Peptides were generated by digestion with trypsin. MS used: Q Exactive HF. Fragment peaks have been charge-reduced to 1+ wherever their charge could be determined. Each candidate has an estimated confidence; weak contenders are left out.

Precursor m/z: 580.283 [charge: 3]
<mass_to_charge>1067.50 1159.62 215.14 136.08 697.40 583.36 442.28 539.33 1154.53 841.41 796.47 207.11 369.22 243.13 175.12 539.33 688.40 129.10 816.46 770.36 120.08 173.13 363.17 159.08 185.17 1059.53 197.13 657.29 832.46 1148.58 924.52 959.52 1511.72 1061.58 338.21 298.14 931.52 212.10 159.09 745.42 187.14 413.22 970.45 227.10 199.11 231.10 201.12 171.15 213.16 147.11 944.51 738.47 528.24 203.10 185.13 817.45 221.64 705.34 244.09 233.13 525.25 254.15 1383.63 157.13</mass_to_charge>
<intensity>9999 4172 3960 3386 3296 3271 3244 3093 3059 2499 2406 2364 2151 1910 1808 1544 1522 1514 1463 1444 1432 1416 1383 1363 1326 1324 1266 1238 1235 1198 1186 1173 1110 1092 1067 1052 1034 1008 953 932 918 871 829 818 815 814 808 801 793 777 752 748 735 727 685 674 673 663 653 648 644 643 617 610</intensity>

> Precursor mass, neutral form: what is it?
Subtract 1.00728 from the m/z and multiply the result by 3: 1737.827 Da.

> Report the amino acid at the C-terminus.
K = lysine.

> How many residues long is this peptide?
The peptide is 16 residues long.

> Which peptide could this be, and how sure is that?
ELIASASPEALEDHEK [90%]

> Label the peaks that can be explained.
147.11 [y(1)+], 413.22 [y(3)+], 207.11 [y(3)++], 528.24 [y(4)+], 657.29 [y(5)+], 770.36 [y(6)+], 841.41 [y(7)+], 970.45 [y(8)+], 1067.50 [y(9)+], 1154.53 [y(10)+], 1383.63 [y(13)+], 243.13 [b(2)+], 129.10 [y(1)-H2O+], 525.25 [y(9)-H2O++], 338.21 [b(3)-H2O+], 215.14 [a(2)+]

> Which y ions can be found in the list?
y1, y3, y4, y5, y6, y7, y8, y9, y10 and y13.

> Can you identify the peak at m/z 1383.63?
m/z: 1383.63 | Ion: y(13)+ | Description: the last 13 residues (ASASPEALEDHEK), charge 1+

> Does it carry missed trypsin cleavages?
None.